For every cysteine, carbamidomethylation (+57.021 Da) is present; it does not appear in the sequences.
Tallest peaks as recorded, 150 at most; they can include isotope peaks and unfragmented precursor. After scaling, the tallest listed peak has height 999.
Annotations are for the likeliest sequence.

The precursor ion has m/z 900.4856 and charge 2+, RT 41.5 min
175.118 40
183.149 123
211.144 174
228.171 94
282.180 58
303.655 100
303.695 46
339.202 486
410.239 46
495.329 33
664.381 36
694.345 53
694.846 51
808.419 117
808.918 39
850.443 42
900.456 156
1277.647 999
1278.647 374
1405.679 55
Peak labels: 175.118 y1 +R, 664.381 y6, 850.443 y8 +GE, 1277.647 y13, 1405.679 y14 +Q, 808.419 y16++ +PL, 282.180 b3 +ALP, 694.345 y14-H2O++, 183.149 int. LP-CO, 211.144 int. LP, 339.202 int. PLQ, 694.846 y14-H2O++ isotope, 808.918 y16++ isotope, 1278.647 y13 isotope
ID: ALPLQPTGTAGEYVAGVR
Confidence: 0.90
Chemical formula: C80H130N22O25
Calculated mass: 1798.9577 Da
Intensity explained: 85%
Bonds covered: 7 of 17
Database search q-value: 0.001
Neutral mass: 1798.957 Da

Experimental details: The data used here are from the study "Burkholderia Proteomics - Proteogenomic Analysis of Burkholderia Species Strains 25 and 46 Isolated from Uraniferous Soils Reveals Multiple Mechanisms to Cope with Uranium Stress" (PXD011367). This sample is of Burkholderia sp. H5.7(2011) origin. Recorded for this sample: strain: SRS-46; genome: SAMN08567954; material: cells; treatment: untreated (no uranium); dose: 0 µM uranium; time: 1 day; medium: 4 M medium with 0.04% yeast extract. Digestion enzyme: trypsin. Instrument | Q Exactive.